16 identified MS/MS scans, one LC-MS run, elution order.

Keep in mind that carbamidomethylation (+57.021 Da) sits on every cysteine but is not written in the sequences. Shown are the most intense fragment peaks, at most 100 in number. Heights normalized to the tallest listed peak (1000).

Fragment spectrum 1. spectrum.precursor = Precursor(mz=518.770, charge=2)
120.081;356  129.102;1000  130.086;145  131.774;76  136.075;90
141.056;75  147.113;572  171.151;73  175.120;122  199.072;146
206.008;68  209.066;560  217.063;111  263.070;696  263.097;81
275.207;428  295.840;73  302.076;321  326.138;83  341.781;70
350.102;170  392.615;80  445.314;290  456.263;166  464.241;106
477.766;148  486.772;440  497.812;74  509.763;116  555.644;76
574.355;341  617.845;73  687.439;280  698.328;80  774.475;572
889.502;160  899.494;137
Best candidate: M[Oxidation]DSIEGIKK [99%]
PTMs: oxidation on M1
Peak assignments: 129.102: y1-H2O, 263.070: b2, 147.113: y1, 774.475: y7, 486.772: precursor-CH4SO++, 275.207: y2, 574.355: y5, 445.314: y4, 687.439: y6, 350.102: b3, 889.502: y8, 199.072: b2-CH4SO, 130.086: y1-NH3, 509.763: precursor-H2O++

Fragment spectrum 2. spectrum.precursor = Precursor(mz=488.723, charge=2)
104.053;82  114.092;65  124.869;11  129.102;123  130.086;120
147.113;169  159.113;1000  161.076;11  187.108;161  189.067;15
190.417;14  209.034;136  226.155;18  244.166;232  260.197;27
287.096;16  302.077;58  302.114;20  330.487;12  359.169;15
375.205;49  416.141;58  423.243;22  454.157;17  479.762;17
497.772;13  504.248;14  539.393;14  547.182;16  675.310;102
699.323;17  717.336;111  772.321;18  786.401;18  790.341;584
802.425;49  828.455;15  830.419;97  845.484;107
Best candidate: SVDGNEMPK [99%]
PTMs: none
Peak assignments: 159.113: a2, 790.341: y7, 244.166: y2, 147.113: y1, 187.108: b2, 129.102: y1-H2O, 130.086: y1-NH3, 675.310: y6, 104.053: immonium M, 416.141: int(DGNE), 375.205: y3, 226.155: y2-H2O, 287.096: int(DGN), 504.248: y4

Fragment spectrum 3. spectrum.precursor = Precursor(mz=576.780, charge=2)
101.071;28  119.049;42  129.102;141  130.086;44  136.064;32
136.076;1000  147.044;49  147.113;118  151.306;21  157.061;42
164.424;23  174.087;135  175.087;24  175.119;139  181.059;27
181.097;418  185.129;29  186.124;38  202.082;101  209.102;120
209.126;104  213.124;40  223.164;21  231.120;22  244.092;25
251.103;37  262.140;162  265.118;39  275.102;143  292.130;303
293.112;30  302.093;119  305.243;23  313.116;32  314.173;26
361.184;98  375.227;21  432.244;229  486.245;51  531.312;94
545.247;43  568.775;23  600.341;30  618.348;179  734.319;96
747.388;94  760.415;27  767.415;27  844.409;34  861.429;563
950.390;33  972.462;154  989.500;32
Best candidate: YQNESVGLDK [99%]
PTMs: none
Peak assignments: 136.076: immonium Y, 861.429: y8, 292.130: b2, 432.244: y4, 618.348: y6, 262.140: y2, 972.462: y9-NH3, 275.102: b2-NH3, 129.102: y1-H2O, 147.113: y1, 747.388: y7, 531.312: y5, 486.245: y9-H2O++, 130.086: y1-NH3, 844.409: y8-NH3, 989.500: y9, 600.341: y6-H2O, 101.071: immonium Q, 244.092: int(NE), 375.227: y3

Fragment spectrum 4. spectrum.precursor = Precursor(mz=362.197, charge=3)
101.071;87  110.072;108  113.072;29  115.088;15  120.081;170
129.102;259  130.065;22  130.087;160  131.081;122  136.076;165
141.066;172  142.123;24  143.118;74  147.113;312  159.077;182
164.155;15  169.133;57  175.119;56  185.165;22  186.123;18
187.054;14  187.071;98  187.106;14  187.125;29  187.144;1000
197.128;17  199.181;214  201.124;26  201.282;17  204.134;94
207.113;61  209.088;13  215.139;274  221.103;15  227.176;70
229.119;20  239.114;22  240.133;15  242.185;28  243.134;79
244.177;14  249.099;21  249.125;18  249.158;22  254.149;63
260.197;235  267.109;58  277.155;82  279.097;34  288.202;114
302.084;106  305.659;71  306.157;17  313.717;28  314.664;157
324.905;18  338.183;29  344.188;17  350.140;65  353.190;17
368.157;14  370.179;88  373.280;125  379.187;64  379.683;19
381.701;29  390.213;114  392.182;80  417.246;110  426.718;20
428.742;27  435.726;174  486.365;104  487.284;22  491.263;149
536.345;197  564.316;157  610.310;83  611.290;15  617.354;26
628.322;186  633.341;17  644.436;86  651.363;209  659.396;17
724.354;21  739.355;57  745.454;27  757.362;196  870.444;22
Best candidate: TLIEHTWGK [99%]
PTMs: none
Peak assignments: 187.144: a2, 147.113: y1, 215.139: b2, 129.102: y1-H2O, 199.181: int(LI-CO), 757.362: y6, 628.322: y5, 435.726: y7++, 130.087: y1-NH3, 314.664: y5++, 491.263: y4, 390.213: y3, 110.072: immonium H, 204.134: y2, 370.179: y6-H2O++, 610.310: y5-H2O, 243.134: int(IE), 305.659: y5-H2O++, 227.176: int(LI), 379.187: y6++, 267.109: int(EH), 739.355: y6-H2O, 870.444: y7, 239.114: int(HT), 249.099: int(EH-H2O), 426.718: y7-H2O++, 186.123: y2-H2O, 197.128: b2-H2O, 221.103: int(HT-H2O), 611.290: y5-NH3, 187.106: y2-NH3, 368.157: int(EHT)

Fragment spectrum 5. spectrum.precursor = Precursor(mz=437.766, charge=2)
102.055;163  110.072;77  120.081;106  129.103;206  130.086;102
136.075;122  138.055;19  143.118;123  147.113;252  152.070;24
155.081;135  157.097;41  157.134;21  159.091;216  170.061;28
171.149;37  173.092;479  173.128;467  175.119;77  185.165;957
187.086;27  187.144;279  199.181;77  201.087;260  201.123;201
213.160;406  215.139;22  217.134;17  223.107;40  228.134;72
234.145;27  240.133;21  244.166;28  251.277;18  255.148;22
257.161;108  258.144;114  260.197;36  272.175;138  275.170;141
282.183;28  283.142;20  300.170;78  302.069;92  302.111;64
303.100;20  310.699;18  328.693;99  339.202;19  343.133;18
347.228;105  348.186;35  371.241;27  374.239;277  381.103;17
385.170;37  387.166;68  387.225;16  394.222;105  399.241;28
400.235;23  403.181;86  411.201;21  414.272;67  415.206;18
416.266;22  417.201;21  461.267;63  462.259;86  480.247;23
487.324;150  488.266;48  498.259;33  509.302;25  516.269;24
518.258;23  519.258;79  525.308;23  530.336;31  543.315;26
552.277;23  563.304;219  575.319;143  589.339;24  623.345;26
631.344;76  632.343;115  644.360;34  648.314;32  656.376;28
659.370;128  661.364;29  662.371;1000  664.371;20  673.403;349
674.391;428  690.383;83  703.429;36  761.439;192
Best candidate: LVVTDSIK [98%]
PTMs: none
Peak assignments: 662.371: y6, 185.165: a2, 213.160: b2, 147.113: y1, 563.304: y5, 129.103: y1-H2O, 761.439: y7, 347.228: y3, 130.086: y1-NH3, 462.259: y4, 403.181: int(VTDS), 260.197: y2, 644.360: y6-H2O, 417.201: int(TDSI)

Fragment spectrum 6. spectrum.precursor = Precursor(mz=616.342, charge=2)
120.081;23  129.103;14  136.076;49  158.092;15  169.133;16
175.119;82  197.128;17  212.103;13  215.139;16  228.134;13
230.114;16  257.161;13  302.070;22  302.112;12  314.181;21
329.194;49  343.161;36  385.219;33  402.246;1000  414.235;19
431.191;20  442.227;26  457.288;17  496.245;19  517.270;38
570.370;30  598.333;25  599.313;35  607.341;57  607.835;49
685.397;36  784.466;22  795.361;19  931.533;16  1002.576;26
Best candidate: QTAFVDLKPGR [99%]
PTMs: none
Peak assignments: 175.119: y1, 607.341: precursor-H2O++, 607.835: precursor-NH3++, 329.194: y3, 685.397: y6, 570.370: y5, 1002.576: y9, 120.081: immonium F, 784.466: y7, 431.191: b4-NH3, 457.288: y4, 931.533: y8, 230.114: b2, 158.092: y1-NH3, 212.103: b2-H2O

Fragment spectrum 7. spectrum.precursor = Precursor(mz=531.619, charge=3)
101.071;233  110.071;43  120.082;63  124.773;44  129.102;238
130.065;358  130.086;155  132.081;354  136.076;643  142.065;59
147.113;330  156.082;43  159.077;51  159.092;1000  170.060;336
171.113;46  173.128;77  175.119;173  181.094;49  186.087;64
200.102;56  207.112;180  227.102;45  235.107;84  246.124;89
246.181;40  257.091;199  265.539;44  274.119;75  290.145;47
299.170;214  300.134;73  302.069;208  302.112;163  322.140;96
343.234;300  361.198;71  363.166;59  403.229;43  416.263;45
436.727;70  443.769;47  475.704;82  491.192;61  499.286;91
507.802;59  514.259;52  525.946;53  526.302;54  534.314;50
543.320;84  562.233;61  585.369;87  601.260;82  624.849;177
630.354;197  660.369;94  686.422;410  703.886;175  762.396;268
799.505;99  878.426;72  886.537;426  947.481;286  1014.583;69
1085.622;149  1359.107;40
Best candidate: WSAYAQSLTNKPVK [99%]
PTMs: none
Peak assignments: 159.092: immonium W, 136.076: immonium Y, 886.537: y8, 686.422: y6, 147.113: y1, 343.234: y3, 129.102: y1-H2O, 101.071: immonium Q, 207.112: int(AY-CO), 624.849: y11++, 703.886: y13++, 130.086: y1-NH3, 1085.622: y10, 799.505: y7, 322.140: int(SAY), 660.369: y12++, 499.286: y9-NH3++, 246.124: a2, 585.369: y5, 235.107: int(AY), 543.320: y10++, 274.119: b2, 363.166: int(YAQ), 507.802: y9++, 200.102: int(AQ), 525.946: precursor-NH3+++, 159.077: int(SA), 534.314: y10-H2O++, 443.769: y8++, 246.181: y2

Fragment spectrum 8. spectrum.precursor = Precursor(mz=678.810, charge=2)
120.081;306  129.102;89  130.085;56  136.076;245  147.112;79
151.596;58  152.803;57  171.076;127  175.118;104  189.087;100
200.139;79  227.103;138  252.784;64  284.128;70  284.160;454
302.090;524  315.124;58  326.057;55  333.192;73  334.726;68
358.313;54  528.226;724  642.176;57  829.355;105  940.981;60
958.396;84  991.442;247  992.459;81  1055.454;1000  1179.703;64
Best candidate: STIPEGM[Oxidation]YEWK [99%]
PTMs: oxidation on M7
Peak assignments: 1055.454: y8, 528.226: y8++, 284.160: b3-H2O, 136.076: immonium Y, 227.103: int(PE), 171.076: b2-H2O, 829.355: y6, 189.087: b2, 129.102: y1-H2O, 958.396: y7, 147.112: y1, 333.192: y2, 130.085: y1-NH3

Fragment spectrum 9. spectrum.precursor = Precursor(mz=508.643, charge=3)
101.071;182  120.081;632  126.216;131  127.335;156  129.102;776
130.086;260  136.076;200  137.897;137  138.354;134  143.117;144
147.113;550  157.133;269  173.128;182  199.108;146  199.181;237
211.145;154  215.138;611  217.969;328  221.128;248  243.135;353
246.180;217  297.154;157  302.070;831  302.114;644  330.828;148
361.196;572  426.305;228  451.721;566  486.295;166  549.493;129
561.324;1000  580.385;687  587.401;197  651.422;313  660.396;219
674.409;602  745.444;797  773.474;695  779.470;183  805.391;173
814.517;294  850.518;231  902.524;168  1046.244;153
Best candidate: KLLAPGAQAITDVVK [99%]
PTMs: none
Peak assignments: 561.324: y5, 745.444: y7, 129.102: y1-H2O, 580.385: b6, 674.409: y6, 147.113: y1, 651.422: b7, 130.086: y1-NH3, 850.518: b9, 426.305: b4, 246.180: y2, 779.470: b8, 173.128: y3++, 101.071: immonium Q, 297.154: int(APGA)

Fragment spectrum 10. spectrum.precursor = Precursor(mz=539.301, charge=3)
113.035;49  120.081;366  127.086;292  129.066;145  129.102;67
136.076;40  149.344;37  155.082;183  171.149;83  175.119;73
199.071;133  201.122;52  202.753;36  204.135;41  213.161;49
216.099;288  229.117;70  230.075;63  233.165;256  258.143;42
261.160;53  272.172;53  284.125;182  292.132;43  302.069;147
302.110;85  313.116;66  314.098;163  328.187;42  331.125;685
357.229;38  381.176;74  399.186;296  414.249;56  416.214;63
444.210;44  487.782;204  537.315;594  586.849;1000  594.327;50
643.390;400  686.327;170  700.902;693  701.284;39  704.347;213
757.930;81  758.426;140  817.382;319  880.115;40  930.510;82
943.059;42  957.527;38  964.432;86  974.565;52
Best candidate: TNDIVVFNLATRPR [99%]
PTMs: none
Peak assignments: 586.849: y10++, 700.902: y12++, 331.125: b3, 537.315: y9++, 643.390: y11++, 120.081: immonium F, 216.099: b2, 487.782: y8++, 314.098: b3-NH3, 758.426: y13++ M+1, 199.071: b2-NH3, 757.930: y13++, 175.119: y1, 229.117: int(DI), 313.116: b3-H2O, 416.214: a4, 230.075: int(ND), 414.249: y7++, 272.172: y2, 974.565: y8, 201.122: int(DI-CO), 213.161: int(IV), 444.210: b4, 328.187: int(DIV), 357.229: y6++, 957.527: y8-NH3

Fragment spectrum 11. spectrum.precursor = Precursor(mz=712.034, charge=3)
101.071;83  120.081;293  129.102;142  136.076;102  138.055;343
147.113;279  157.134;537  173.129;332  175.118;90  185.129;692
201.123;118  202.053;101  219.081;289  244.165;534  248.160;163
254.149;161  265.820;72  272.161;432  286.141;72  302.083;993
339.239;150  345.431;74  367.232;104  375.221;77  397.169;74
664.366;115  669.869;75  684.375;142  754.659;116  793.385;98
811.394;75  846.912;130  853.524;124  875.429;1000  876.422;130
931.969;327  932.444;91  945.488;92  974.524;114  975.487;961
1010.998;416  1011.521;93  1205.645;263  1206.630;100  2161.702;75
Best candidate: LASLGAEITRVDDESLSETK [90%]
PTMs: none
Peak assignments: 875.429: y16++, 975.487: y18++, 185.129: b2, 157.134: a2, 244.165: a3, 272.161: b3, 1010.998: y19++, 173.129: int(SL-CO), 931.969: y17++, 147.113: y1, 248.160: y2, 254.149: b3-H2O, 129.102: y1-H2O, 846.912: y15++, 201.123: int(SL), 367.232: b4-H2O, 793.385: y7, 811.394: y14++

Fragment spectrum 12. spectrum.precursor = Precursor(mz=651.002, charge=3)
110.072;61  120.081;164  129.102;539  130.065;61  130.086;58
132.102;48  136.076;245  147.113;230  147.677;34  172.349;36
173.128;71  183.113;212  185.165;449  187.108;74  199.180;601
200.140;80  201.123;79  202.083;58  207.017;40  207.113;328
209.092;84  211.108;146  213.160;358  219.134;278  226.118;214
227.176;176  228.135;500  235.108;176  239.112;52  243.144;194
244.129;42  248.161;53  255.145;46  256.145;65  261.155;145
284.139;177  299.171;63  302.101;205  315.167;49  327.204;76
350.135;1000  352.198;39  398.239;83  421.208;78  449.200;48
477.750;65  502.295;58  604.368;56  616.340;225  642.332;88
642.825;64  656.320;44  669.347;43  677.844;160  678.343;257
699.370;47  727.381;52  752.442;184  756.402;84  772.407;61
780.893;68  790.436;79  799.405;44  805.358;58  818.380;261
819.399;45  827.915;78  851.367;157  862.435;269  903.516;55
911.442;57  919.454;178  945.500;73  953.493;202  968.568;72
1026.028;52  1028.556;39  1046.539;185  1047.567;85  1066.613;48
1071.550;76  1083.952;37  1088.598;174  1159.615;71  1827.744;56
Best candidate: LNYYTHLTESLNQLNK [99%]
PTMs: none
Peak assignments: 129.102: y1-H2O, 228.135: b2, 862.435: y14++, 136.076: immonium Y, 147.113: y1, 616.340: y5, 243.144: y2-H2O, 1046.539: y9, 919.454: y15++, 211.108: b2-NH3, 261.155: y2, 200.140: a2, 945.500: y8, 1159.615: y10, 780.893: y13++, 110.072: immonium H, 502.295: y4, 130.086: y1-NH3, 315.167: int(SLN), 699.370: y12++, 244.129: y2-NH3, 352.198: int(THL)

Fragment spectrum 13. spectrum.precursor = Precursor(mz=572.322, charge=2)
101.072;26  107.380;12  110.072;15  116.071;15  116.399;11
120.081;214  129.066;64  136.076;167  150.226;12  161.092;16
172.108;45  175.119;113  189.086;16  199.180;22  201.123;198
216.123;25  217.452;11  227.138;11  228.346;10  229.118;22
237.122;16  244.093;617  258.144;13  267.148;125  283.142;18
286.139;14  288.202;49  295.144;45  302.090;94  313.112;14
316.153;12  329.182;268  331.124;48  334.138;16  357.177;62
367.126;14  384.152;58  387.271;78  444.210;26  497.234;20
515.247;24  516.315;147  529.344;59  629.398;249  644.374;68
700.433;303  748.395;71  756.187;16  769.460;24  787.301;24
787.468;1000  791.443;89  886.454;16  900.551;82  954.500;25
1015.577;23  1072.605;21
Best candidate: AGDISALEVLR [99%]
PTMs: none
Peak assignments: 787.468: y7, 244.093: b3, 700.433: y6, 329.182: a4, 629.398: y5, 201.123: int(IS), 516.315: y4, 175.119: y1, 900.551: y8, 387.271: y3, 129.066: b2, 357.177: b4, 288.202: y2, 101.072: a2, 444.210: b5, 515.247: b6, 769.460: y7-H2O, 1015.577: y9, 229.118: int(DI), 1072.605: y10, 497.234: b6-H2O, 286.139: int(GDI), 316.153: int(DIS)

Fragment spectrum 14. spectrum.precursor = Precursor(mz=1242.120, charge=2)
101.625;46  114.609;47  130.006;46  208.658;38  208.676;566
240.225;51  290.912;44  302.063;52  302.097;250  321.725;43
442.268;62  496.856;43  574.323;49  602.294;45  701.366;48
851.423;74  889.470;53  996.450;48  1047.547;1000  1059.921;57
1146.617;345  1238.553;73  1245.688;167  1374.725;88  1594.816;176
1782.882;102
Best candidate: VLSAAMQSTGYEVVPVYNGAEAVK [90%]
PTMs: none
Peak assignments: 1047.547: y10, 1146.617: y11, 1594.816: y15, 1245.688: y12, 1782.882: y17, 1374.725: y13, 851.423: y8, 442.268: b5, 574.323: y6, 701.366: b7, 602.294: int(PVYNGA)

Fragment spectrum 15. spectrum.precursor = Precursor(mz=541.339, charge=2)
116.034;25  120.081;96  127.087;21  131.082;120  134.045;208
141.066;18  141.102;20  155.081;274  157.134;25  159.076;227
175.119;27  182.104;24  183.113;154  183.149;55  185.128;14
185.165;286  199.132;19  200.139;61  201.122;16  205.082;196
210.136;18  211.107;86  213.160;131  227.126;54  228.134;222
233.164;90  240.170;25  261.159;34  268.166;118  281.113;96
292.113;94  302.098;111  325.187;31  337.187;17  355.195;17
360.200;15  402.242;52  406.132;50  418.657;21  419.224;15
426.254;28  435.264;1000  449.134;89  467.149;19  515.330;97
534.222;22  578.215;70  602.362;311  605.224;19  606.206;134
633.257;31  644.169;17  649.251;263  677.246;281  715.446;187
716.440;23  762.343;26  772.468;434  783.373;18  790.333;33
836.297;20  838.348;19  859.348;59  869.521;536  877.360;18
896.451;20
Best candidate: VLPGLSINIR [99%]
PTMs: none
Peak assignments: 435.264: y8++, 869.521: y8, 772.468: y7, 602.362: y5, 185.165: a2, 155.081: int(PG), 228.134: int(IN), 715.446: y6, 183.113: int(LS-H2O), 213.160: b2, 268.166: int(LPG), 515.330: y4, 200.139: int(IN-CO), 402.242: y3, 175.119: y1, 127.087: int(PG-CO), 201.122: int(LS)

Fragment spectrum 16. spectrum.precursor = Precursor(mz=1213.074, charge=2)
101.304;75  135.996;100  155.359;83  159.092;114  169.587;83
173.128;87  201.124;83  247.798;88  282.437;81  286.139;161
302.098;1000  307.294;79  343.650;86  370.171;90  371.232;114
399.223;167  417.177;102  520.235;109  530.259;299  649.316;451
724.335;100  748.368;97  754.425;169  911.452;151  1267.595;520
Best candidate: DLGLMIGNETNPCVYVGTTNEK [90%]
PTMs: only the fixed ones
Peak assignments: 1267.595: y11, 649.316: y6, 530.259: b5, 399.223: b4, 286.139: b3, 911.452: y8, 201.124: a2

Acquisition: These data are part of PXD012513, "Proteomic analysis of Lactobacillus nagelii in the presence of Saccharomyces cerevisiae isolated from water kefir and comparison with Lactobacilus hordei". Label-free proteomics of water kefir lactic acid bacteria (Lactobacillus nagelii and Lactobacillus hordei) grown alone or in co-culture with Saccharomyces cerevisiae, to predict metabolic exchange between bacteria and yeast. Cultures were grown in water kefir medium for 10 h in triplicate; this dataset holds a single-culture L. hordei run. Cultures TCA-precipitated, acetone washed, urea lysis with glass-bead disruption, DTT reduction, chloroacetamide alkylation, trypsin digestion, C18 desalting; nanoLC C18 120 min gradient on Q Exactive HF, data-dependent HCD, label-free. Conditions of this sample: organism: Liquorilactobacillus hordei; strain: TMW 1.1822; material: whole culture cells; treatment: none (single culture); time: 10 hour; medium: water kefir medium. The peptides result from digestion with trypsin. The mass spectrometer used was Q Exactive HF, with HCD as the fragmentation method.